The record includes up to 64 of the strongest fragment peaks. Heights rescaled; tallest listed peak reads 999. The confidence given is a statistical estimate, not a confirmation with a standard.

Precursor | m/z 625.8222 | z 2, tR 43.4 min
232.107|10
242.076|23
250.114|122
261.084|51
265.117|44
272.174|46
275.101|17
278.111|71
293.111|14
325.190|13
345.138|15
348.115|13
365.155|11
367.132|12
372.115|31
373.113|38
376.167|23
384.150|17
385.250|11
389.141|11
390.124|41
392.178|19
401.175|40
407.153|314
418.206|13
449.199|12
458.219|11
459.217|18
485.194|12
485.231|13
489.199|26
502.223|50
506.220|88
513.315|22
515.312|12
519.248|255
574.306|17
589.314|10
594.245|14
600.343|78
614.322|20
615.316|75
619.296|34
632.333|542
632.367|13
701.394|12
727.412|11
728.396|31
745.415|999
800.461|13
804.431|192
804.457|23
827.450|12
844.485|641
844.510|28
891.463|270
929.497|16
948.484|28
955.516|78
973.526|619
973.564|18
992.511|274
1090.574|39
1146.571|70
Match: NYEVILTQDR (prob. 0.99)
Modified residues: none | Bond coverage: 6 of 9 | From protein: Uncharacterized protein (A0A8D0CRC2) | Location: 135-144 | Measured neutral mass: 1249.630 Da | Residues whose order the peaks leave open: N1-Y2, Q8-R10
Fragment matches:
y3 +QDR: 418.21
y4 +T: 519.25
y5 +L: 632.33
y6 +I: 745.42
y7 +V: 844.49
y8 +E: 973.53
b2 +NY: 278.11
b3 +E: 407.15
b4 +V: 506.22
b5 +I: 619.30
y3-NH3: 401.18
y4-NH3: 502.22
y5-H2O: 614.32
y6-H2O: 727.41
y6-NH3: 728.40
y7-NH3: 827.45
y8-H2O: 955.52
b2-NH3: 261.08
b3-H2O: 389.14
b3-NH3: 390.12
b4-NH3: 489.20
a2: 250.11
int YE-CO: 265.12
int YE-H2O: 275.10
int YE: 293.11
int TQD: 345.14
int YEV: 392.18
int LTQD: 458.22
Likely interfering peptide: TGVTSGFSQIPR, charge 2, m/z 625.33; its peaks: y5 600.34, y7 804.43, y8 891.46, y9 992.51

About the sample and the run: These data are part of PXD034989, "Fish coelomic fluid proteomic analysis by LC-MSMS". Whole fluids stacked on NuPAGE gel and in-gel trypsin digested; HPLC fractions digested in solution. nanoLC on Aurora C18 column with 120 min (fluids) or 40 min (fractions) gradient, timsTOF Pro PASEF DDA. The protease used was trypsin. Instrument of acquisition: timsTOF Pro.